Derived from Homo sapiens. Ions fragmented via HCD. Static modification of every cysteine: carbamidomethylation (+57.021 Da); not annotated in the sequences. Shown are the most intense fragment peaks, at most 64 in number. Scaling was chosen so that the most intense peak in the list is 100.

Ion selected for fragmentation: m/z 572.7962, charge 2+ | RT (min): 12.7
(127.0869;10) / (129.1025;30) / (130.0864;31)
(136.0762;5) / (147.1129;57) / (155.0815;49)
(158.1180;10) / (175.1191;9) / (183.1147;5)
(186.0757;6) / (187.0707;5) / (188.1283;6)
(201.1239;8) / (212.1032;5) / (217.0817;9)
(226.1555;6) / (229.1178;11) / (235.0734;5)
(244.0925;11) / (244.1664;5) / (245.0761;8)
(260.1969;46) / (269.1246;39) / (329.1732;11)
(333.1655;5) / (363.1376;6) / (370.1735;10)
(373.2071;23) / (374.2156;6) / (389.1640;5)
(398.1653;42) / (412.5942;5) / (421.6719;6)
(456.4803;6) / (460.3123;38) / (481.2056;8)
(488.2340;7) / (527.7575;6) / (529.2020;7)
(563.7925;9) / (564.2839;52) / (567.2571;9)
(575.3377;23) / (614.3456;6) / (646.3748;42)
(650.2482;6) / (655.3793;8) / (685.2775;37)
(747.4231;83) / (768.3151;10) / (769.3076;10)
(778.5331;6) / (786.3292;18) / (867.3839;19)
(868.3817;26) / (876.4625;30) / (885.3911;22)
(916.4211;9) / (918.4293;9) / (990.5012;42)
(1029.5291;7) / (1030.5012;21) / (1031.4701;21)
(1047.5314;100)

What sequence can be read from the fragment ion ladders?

The neutral mass of the precursor (m/z 572.7962, 2+) is 1143.578 Da.

y ladder, starting at 19.018 for water plus a proton, read from the C-terminus:
y1 147.1129: +128.0951 = K
y2 260.1969: +113.0840 = L/I
y4 460.3123: +200.1154 = a mass that would fit L/I + S, or T + V
y5 575.3377: +115.0254 = D
y6 646.3748: +71.0371 = A
y7 747.4231: +101.0483 = T
y8 876.4625: +129.0394 = E
y9 990.5012: +114.0387 = N
y10 1047.5314: +57.0302 = G
Intact peptide (MH+) less the final y ion: 97.05 = P

b series (read from the N-terminus; start 1.007, a proton):
b2 155.0815: +154.0742 = a mass that would fit G + P
b3 269.1246: +114.0431 = N
b4 398.1653: +129.0407 = E
b ion 685.2775: +287.1122 = a mass that would fit T + W
b ion 786.3292: +101.0517 = T
b ion 885.3911: +99.0619 = V
Spacing between the final b ion and MH+ minus water: 241.18 = a mass that would fit K + L/I

The matching sequence is PGNETADTVLK, which has a calculated mass of 1143.577 Da. The mass differences alone cannot distinguish L from I.

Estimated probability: 0.99
Fragment assignments: 1047.5314 is y10, 747.4231 is y7, 147.1129 is y1, 564.2839 is p-NH3^2+, 155.0815 is b2, 260.1969 is y2, 990.5012 is y9, 646.3748 is y6, 398.1653 is b4, 269.1246 is b3, 460.3123 is y4, 685.2775 is b7, 130.0864 is y1-NH3, 876.4625 is y8, 129.1025 is y1-H2O, 575.3377 is y5, 885.3911 is b9, 1030.5012 is y10-NH3, 867.3839 is b9-H2O, 786.3292 is b8, 244.0925 is internal-NE, 769.3076 is b8-NH3, 127.0869 is a2, 370.1735 is a4, 768.3151 is b8-H2O, 217.0817 is internal-DT, 563.7925 is p-H2O^2+, 201.1239 is internal-TV, 481.2056 is b5-H2O, 1029.5291 is y10-H2O, 374.2156 is y7^2+, 389.1640 is internal-TADT, 187.0707 is internal-AD